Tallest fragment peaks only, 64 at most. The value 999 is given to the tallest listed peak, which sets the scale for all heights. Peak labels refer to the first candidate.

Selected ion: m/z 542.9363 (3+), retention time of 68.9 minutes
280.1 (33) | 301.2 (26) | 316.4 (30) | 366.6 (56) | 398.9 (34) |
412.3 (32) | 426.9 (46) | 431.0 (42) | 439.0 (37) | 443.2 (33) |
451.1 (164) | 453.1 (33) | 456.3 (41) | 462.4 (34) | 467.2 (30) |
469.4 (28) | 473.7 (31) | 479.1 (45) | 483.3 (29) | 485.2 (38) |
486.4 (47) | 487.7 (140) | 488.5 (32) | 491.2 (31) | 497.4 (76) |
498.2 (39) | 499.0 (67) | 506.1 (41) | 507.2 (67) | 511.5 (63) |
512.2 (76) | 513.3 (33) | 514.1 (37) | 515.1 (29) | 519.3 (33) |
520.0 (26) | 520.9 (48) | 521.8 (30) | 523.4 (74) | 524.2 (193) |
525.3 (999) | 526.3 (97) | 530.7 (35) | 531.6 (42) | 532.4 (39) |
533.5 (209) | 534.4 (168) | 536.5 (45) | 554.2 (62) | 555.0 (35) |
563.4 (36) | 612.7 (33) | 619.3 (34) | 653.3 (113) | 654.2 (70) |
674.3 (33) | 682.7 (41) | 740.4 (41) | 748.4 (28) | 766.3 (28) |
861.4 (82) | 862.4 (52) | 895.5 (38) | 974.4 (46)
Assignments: 554.2 -> y4; 653.3 -> y5; 766.3 -> y6; 895.5 -> y7; 491.2 -> b4; 861.4 -> b7; 974.4 -> b8; 487.7 -> b8++; 862.4 -> b7 13C
Candidates, best first:
- VYVELQELVM(diox)DEK, about even, 40%
Neutral mass: 1625.787 Da

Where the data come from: The study characterises the proteome of tissue-entrapped extracellular vesicles from human cardiovascular tissues to understand their role in vascular and valvular calcification. Vesicles were isolated from carotid arteries (endarterectomy tissue) and aortic valves, both normal and diseased, by enzymatic digestion, serial ultracentrifugation and density-gradient separation. Recorded for this sample: organism: Homo sapiens; material: carotid artery tissue extracellular vesicles. Peptides were produced with trypsin as the protease. The instrument was Orbitrap Fusion Lumos, and the fragmentation method was CID. Expect fragment mass errors of up to 0.5 m/z.